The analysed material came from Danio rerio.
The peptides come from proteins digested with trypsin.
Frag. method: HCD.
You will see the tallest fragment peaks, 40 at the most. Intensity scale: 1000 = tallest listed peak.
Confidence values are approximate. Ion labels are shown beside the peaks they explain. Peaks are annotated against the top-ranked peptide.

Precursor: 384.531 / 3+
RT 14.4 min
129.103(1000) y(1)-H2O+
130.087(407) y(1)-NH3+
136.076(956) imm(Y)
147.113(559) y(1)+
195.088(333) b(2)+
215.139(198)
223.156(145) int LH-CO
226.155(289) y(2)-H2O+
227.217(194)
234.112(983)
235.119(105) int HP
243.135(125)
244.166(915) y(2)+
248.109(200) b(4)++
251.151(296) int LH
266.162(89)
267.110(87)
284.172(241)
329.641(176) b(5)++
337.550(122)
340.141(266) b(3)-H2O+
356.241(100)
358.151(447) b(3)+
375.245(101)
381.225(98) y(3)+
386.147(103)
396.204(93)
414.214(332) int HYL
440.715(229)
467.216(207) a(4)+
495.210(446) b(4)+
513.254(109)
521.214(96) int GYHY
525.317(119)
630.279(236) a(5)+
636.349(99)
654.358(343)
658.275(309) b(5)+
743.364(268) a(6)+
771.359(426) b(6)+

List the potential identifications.
HGYHYLHPK
Match probability: 0.99
Other candidates: none found

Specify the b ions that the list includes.
b2, b3, b4, b5 and b6.

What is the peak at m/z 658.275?
m/z 658.275 is due to b(5)+, that is, the first 5 residues (HGYHY), charge 1+.

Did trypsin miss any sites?
No.